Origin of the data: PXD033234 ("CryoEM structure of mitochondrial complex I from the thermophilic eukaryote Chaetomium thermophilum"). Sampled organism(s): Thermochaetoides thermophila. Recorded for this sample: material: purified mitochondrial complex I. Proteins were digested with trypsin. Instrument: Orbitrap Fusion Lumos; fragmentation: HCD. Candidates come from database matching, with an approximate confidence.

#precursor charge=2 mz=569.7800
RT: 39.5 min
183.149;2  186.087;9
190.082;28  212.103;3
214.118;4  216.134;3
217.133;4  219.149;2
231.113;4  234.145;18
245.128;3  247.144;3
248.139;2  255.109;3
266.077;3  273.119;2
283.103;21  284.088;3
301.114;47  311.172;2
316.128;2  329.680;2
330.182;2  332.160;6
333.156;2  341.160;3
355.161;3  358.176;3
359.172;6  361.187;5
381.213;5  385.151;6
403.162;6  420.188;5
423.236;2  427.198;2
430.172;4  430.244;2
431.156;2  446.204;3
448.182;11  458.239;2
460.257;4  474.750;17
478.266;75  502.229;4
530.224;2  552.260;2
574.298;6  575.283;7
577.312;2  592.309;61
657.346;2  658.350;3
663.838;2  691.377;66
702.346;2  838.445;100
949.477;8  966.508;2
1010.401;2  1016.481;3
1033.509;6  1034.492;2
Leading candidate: DGQFVNPFSK
Confidence: confident
Elemental formula: C52H75N13O16
Theoretical neutral mass: 1137.5455 Da
Share of listed intensity explained: 84%
Cleavages seen: 7 of 9
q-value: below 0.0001
Organism: Chaetomium thermophilum
Observed mass: 1137.545 Da
Explained peaks: y2 at 234.15 | y3 at 381.21 | y4 at 478.27 | y5 at 592.31 | y6 at 691.38 | y7 at 838.45 | y8 at 966.51 | b3 at 301.11 | b4 at 448.18 | y2-H2O at 216.13 | y4-H2O at 460.26 | y5-H2O at 574.30 | y5-NH3 at 575.28 | y8-NH3 at 949.48 | y8-H2O^2+ at 474.75 | b3-H2O at 283.10 | b3-NH3 at 284.09 | b4-H2O at 430.17 | b4-NH3 at 431.16 | b5-NH3 at 530.22 | a3 at 273.12 | a4 at 420.19 | int GQ at 186.09 | int NP at 212.10 | int VN at 214.12 | int PF-CO at 217.13 | int FV-CO at 219.15 | int PF at 245.13 | int FV at 247.14 | int VNP at 311.17 | int PFS at 332.16 | int GQF at 333.16 | int NPF at 359.17 | int FVN at 361.19 | int NPFS at 446.20 | int FVNP at 458.24